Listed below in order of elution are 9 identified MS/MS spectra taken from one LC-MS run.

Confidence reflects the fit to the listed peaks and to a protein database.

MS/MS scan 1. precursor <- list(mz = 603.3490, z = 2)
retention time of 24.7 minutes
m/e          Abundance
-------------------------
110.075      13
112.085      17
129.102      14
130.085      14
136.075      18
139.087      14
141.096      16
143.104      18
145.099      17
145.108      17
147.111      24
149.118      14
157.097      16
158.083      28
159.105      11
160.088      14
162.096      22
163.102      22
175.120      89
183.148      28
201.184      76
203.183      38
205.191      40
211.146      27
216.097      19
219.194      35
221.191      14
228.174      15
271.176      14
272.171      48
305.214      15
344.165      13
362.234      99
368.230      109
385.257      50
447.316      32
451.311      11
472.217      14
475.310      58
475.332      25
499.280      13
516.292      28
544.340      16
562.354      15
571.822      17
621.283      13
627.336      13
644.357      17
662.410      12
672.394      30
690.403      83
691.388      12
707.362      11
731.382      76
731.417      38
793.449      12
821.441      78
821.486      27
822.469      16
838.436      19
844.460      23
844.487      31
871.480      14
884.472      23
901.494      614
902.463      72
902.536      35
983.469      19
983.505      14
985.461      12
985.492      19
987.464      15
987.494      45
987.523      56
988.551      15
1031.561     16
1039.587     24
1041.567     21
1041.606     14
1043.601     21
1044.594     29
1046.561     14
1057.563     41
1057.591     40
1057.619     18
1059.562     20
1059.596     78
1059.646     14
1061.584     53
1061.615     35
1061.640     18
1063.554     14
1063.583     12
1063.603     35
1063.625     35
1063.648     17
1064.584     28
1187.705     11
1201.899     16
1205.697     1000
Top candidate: (+304.21)-GISQMPLR
Reliability: 99%
Other possibilities: none
Theoretical neutral mass: 1204.6905 Da | Observed mass: 1204.683 Da
Ion assignments: 112.085 -> Imm-R-NH3, 175.120 -> y1, 271.176 -> y2-NH3, 362.234 -> b1, 368.230 -> y3-NH3, 385.257 -> y3, 447.316 -> a2, 475.310 -> b2, 516.292 -> y4, 544.340 -> b3-H2O, 562.354 -> b3, 627.336 -> y5-NH3, 644.357 -> y5, 662.410 -> a4, 672.394 -> b4-H2O, 690.403 -> b4, 731.382 -> y6, 793.449 -> a5, 821.441 -> b5, 844.460 -> y7, 1031.561 -> b7, 1205.697 -> parent

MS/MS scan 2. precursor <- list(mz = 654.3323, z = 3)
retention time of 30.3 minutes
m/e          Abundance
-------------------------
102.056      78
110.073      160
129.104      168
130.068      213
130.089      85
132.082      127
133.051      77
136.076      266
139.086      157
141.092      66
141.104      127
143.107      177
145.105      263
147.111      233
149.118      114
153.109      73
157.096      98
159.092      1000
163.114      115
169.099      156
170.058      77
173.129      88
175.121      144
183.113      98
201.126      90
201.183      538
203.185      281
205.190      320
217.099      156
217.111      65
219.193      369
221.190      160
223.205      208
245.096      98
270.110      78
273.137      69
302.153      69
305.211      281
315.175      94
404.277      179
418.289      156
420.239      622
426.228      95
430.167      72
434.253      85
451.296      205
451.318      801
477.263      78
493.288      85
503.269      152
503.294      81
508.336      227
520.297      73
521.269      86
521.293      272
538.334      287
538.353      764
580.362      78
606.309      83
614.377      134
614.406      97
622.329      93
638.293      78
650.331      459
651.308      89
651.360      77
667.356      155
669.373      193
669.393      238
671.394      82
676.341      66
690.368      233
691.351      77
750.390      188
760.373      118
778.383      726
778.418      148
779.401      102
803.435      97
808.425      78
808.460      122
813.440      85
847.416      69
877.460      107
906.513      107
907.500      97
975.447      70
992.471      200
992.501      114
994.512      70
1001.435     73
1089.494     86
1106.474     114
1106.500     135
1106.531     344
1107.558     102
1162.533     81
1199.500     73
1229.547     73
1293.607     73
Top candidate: (+304.21)-DTEQVDNWMSK(+304.21)
Reliability: 99%
Other possibilities: none
Theoretical neutral mass: 1959.9822 Da | Observed mass: 1959.975 Da
Ion assignments: 102.056 -> Imm-E, 159.092 -> Imm-W, 420.239 -> b1, 451.318 -> y1, 493.288 -> a2, 503.269 -> b2-H2O, 521.293 -> b2, 538.353 -> y2, 622.329 -> a3, 650.331 -> b3, 669.393 -> y3, 760.373 -> b4-H2O, 778.383 -> b4, 877.460 -> b5, 975.447 -> b6-NH3, 992.471 -> b6, 1089.494 -> b7-NH3, 1106.531 -> b7

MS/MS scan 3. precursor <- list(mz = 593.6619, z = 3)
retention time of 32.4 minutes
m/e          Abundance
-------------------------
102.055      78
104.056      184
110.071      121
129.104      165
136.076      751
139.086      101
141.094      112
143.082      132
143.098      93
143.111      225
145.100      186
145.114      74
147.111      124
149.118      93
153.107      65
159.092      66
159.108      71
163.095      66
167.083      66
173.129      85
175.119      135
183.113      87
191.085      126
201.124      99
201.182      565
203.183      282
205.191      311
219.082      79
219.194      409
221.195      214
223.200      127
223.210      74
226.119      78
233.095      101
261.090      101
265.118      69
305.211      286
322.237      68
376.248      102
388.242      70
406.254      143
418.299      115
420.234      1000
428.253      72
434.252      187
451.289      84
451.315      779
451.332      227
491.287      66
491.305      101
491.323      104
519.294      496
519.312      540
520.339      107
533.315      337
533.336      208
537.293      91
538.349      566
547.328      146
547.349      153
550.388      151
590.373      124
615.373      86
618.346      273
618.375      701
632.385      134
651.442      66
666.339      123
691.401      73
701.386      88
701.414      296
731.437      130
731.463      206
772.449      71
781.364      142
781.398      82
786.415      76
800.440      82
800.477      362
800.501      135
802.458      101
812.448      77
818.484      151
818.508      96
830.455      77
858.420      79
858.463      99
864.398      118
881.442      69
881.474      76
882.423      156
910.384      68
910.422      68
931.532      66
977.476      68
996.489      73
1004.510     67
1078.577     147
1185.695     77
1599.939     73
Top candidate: (+304.21)-DVVLSMEYSK(+304.21)
Reliability: 99%
Other possibilities: none
Theoretical neutral mass: 1777.9745 Da | Observed mass: 1777.964 Da
Ion assignments: 102.055 -> Imm-E, 136.076 -> Imm-Y, 305.211 -> tag ion, 420.234 -> b1, 451.315 -> y1, 491.305 -> a2, 519.312 -> b2, 520.339 -> y2-H2O, 538.349 -> y2, 590.373 -> a3, 618.375 -> b3, 701.414 -> y3, 731.463 -> b4, 800.477 -> b5-H2O, 812.448 -> y4-H2O, 818.484 -> b5, 830.455 -> y4, 931.532 -> b6-H2O, 1078.577 -> b7

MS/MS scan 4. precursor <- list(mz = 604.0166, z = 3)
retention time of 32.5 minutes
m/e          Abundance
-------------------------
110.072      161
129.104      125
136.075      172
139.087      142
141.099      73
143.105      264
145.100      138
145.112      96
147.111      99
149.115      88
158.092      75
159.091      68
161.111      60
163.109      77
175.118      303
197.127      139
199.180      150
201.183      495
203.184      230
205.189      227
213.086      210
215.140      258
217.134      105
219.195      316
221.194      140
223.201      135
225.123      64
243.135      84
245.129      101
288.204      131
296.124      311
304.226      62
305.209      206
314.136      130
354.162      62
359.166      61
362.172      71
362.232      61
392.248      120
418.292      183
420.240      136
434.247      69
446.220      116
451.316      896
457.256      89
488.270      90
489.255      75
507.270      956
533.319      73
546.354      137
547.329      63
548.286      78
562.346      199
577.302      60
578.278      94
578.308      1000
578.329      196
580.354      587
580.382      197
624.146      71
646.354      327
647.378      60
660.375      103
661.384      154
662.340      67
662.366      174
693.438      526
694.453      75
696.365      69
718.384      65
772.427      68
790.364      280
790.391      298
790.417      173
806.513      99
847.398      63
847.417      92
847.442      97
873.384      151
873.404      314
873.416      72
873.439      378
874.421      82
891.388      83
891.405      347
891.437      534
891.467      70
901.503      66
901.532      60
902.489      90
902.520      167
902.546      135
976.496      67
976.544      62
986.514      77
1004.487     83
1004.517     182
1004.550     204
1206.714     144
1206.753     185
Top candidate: (+304.21)-SDAPDTLLLEK(+304.21)
Reliability: 99%
Other possibilities: none
Theoretical neutral mass: 1809.0345 Da | Observed mass: 1809.028 Da
Ion assignments: 296.124 -> internal PDT-H2O, 305.209 -> tag ion, 314.136 -> internal PDT, 392.248 -> b1, 451.316 -> y1, 489.255 -> b2-H2O, 507.270 -> b2, 562.346 -> y2-H2O, 578.308 -> b3, 580.354 -> y2, 693.438 -> y3, 790.391 -> b5, 873.416 -> b6-H2O, 891.437 -> b6, 986.514 -> b7-H2O, 1004.517 -> b7

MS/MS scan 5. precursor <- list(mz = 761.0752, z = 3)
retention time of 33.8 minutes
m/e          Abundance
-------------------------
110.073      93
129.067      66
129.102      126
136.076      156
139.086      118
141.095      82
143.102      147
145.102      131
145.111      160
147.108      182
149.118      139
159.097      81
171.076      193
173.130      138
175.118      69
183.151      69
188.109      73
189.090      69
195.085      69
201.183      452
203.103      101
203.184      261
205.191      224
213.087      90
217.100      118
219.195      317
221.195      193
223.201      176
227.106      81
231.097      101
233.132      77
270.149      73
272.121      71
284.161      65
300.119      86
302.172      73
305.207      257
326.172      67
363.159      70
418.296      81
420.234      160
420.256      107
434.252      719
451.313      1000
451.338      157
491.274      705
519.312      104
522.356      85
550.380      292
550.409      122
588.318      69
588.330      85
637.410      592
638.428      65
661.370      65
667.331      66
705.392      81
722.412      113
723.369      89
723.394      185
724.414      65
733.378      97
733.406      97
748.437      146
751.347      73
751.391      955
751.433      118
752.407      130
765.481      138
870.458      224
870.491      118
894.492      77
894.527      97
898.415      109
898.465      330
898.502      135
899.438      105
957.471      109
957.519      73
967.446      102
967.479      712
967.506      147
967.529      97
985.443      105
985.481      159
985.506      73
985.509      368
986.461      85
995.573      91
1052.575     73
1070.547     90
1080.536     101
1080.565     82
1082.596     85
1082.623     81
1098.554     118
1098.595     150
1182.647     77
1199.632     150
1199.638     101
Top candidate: (+304.21)-EGPYFSLTSTEQSVK(+304.21)
Reliability: 99%
Other possibilities: none
Theoretical neutral mass: 2280.2099 Da | Observed mass: 2280.204 Da
Ion assignments: 136.076 -> Imm-Y, 203.103 -> internal TE-CO, 213.087 -> internal TE-H2O, 231.097 -> internal TE, 284.161 -> internal SLT-H2O, 302.172 -> internal SLT, 434.252 -> b1, 451.313 -> y1, 491.274 -> b2, 550.380 -> y2, 588.330 -> b3, 637.410 -> y3, 723.394 -> a4, 733.378 -> b4-H2O, 748.437 -> y4-NH3, 751.391 -> b4, 765.481 -> y4, 870.458 -> a5, 894.527 -> y5, 898.465 -> b5, 967.479 -> b6-H2O, 985.481 -> b6, 995.573 -> y6, 1080.565 -> b7-H2O, 1082.596 -> y7, 1098.595 -> b7, 1199.632 -> b8

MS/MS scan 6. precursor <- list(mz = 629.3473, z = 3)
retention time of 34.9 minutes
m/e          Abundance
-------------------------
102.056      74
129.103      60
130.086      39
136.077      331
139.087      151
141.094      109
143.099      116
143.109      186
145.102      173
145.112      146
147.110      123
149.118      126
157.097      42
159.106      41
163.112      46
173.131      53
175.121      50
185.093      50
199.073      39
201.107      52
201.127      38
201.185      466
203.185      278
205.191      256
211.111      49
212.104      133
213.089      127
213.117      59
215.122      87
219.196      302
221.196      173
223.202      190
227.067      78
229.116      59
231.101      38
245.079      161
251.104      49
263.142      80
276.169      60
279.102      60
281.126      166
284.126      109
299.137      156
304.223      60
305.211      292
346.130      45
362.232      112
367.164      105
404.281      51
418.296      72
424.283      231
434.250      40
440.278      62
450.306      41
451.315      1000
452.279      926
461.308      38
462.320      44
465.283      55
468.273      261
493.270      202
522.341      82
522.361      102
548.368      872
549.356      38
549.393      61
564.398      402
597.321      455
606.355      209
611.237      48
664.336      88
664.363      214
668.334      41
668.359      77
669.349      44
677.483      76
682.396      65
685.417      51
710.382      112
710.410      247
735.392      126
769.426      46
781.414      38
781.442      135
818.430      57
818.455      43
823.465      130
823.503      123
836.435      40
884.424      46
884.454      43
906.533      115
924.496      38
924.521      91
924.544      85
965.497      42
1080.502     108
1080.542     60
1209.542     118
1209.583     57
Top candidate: (+304.21)-FPDATEDELLK(+304.21)
Reliability: 99%
Other possibilities: none
Theoretical neutral mass: 1885.0294 Da | Observed mass: 1885.020 Da
Ion assignments: 305.211 -> tag ion, 424.283 -> a1, 451.315 -> y1, 452.279 -> b1, 564.398 -> y2, 664.363 -> b3, 669.349 -> y9²⁺, 677.483 -> y3, 735.392 -> b4, 818.430 -> b5-H2O, 836.435 -> b5, 965.497 -> b6, 1080.502 -> b7, 1209.542 -> b8

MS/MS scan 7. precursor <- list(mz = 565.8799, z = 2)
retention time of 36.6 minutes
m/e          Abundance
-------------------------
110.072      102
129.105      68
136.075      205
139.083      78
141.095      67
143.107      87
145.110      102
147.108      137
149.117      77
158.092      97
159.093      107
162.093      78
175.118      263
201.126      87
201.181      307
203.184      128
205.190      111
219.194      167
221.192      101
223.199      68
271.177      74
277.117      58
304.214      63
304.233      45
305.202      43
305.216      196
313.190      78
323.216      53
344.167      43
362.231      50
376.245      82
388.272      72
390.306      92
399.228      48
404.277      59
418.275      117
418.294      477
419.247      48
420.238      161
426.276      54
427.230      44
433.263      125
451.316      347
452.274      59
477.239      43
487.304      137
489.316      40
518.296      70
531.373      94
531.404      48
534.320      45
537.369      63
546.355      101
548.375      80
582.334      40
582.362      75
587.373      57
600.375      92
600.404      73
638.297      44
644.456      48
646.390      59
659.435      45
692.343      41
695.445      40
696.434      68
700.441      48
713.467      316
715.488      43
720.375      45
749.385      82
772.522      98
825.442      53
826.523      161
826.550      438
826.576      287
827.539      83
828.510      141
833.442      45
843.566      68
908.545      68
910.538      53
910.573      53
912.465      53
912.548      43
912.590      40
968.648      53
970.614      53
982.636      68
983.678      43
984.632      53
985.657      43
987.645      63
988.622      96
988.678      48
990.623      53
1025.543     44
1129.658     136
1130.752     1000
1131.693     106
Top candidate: (+304.21)-LILAGALR
Reliability: 95%
Other possibilities: none
Theoretical neutral mass: 1129.7490 Da | Observed mass: 1129.745 Da
Ion assignments: 158.092 -> y1-NH3, 175.118 -> y1, 271.177 -> y2-NH3, 390.306 -> a1, 399.228 -> y4-NH3, 418.294 -> b1, 487.304 -> y5, 531.373 -> b2, 600.375 -> y6, 644.456 -> b3, 696.434 -> y7-NH3, 713.467 -> y7, 715.488 -> b4, 772.522 -> b5, 843.566 -> b6, 1130.752 -> parent

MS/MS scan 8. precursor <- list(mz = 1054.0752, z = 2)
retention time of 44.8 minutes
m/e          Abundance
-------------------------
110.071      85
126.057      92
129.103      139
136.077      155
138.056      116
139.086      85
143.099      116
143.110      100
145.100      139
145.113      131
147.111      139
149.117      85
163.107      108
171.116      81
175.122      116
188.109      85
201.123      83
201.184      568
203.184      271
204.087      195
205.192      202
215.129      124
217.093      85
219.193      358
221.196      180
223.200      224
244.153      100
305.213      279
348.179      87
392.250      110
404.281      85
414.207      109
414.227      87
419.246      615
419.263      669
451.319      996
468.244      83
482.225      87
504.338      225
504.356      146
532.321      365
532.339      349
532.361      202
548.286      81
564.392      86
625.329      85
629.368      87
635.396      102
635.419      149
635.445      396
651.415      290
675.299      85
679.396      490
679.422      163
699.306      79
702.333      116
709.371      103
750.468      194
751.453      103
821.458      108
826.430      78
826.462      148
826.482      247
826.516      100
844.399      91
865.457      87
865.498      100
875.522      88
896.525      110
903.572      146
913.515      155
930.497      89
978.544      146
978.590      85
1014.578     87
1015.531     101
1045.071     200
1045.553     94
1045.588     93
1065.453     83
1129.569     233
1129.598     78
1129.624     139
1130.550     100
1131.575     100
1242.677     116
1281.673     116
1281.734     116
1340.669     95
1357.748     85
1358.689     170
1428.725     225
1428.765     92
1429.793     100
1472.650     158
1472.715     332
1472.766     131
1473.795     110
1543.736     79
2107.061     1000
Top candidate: (+304.21)-NLFFSTDIDDAIK(+304.21)
Reliability: 99%
Other possibilities: none
Theoretical neutral mass: 2106.1458 Da | Observed mass: 2106.136 Da
Ion assignments: 305.213 -> tag ion, 419.263 -> b1, 451.319 -> y1, 504.338 -> a2, 532.339 -> b2, 564.392 -> y2, 635.445 -> y3, 651.415 -> a3, 679.396 -> b3, 750.468 -> y4, 826.482 -> b4, 865.498 -> y5, 913.515 -> b5, 978.590 -> y6, 1045.071 -> parent-H2O²⁺, 1045.553 -> parent-NH3²⁺, 1129.569 -> b7, 1242.677 -> b8, 1281.673 -> y9, 1340.669 -> b9-NH3, 1428.765 -> y10, 1472.715 -> b10, 1543.736 -> b11

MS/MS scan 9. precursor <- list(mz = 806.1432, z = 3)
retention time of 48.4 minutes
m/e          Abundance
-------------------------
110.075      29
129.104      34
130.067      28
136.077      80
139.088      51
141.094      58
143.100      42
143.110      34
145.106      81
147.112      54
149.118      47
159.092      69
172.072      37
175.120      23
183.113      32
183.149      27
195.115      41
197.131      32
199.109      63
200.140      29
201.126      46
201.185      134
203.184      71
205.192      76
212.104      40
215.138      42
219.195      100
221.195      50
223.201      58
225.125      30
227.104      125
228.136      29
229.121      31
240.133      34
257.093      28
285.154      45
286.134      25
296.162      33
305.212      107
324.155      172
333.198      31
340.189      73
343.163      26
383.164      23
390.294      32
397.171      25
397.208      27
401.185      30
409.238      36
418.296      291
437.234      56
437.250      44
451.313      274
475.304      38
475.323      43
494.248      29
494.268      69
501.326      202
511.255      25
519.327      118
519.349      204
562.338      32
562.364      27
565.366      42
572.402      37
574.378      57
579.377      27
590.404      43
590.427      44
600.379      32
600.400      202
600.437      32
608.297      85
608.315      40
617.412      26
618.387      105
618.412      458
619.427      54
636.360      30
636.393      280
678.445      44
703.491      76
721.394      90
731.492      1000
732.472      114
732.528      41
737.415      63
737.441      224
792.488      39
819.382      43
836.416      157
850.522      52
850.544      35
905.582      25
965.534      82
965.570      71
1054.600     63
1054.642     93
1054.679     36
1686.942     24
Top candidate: (+304.21)-LTVLPPELGNLDLTGQK(+304.21)
Reliability: 99%
Other possibilities: none
Theoretical neutral mass: 2415.4198 Da | Observed mass: 2415.408 Da
Ion assignments: 172.072 -> internal GN, 199.109 -> internal PE-CO, 200.140 -> internal NL-CO, 215.138 -> internal LT, 227.104 -> internal PE, 228.136 -> internal NL, 285.154 -> internal LGN, 305.212 -> tag ion, 324.155 -> internal PPE, 343.163 -> internal NLD, 397.208 -> internal PELG, 418.296 -> b1, 451.313 -> y1, 501.326 -> b2-H2O, 519.349 -> b2, 579.377 -> y2, 590.427 -> a3, 600.400 -> b3-H2O, 618.387 -> y3-H2O, 618.412 -> b3, 636.393 -> y3, 731.492 -> b4, 737.415 -> y11-H2O²⁺, 737.441 -> y4, 850.522 -> y5, 965.570 -> y6, 1054.642 -> b7

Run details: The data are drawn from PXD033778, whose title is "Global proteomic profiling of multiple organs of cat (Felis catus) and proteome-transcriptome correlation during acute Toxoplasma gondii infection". The sample material stems from Felis catus. Conditions of this sample: time: 7 days post-infection. Digestion enzyme: trypsin. Which instrument? TripleTOF 5600.